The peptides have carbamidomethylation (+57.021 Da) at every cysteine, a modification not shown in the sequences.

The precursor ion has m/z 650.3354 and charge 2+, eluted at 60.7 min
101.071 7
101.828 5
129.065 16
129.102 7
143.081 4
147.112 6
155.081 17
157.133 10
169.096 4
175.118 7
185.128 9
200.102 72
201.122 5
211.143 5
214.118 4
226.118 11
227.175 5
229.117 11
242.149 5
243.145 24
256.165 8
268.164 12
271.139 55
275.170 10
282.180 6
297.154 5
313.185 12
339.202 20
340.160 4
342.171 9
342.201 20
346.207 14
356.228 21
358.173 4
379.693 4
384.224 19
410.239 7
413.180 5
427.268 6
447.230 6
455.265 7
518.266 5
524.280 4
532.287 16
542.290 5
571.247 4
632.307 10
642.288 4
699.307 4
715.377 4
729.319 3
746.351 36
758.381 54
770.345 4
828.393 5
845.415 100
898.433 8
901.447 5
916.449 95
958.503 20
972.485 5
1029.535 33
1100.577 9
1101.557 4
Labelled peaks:
147.11  y1
275.17  y3
346.21  y4
532.29  y5
758.38  y7
379.69  y7++
845.42  y8
916.45  y9
1029.54  y10
1100.58  y11
129.07  b2
200.10  b3
271.14  b4
384.22  b5
455.27  b6
542.29  b7
129.10  y1-H2O
201.12  y2-NH3
828.39  y8-NH3
898.43  y9-H2O
524.28  b7-H2O
101.07  a2
243.15  a4
356.23  a5
427.27  a6
143.08  AA internal
157.13  AL-CO internal
185.13  AL internal
214.12  AAA internal
256.17  AAL internal
413.18  PEW internal
Putative peptide: GAAALASPEWAGAK (prob. 99%)
Modified residues: none
Theoretical neutral mass: 1298.6619 Da
Bond coverage: 10 of 13
From protein: non-specific serine/threonine protein kinase (AXG93_2587s1380, A0A176WSA1)
Protein positions: 168-181
Taxon: Marchantia polymorpha
Observed mass: 1298.656 Da
Order taken from the database: G1-A2, P8-E9, G12-A13
Looks chimeric with: LDILVNNAGTNR, 2+, precursor 650.36. Ions: y1 175.12, b2 229.12, b3 342.20, y4 447.23, y5 518.27, y6 632.31, y7 746.35, y9 958.50

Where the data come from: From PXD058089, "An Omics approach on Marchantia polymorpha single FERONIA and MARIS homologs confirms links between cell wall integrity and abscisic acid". Sample from Marchantia polymorpha. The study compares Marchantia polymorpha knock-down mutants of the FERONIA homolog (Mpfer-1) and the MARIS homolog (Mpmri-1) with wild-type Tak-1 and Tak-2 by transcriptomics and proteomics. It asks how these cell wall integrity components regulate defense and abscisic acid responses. The proteins were cleaved with trypsin. Instrument: Q Exactive Plus (fragmentation by HCD).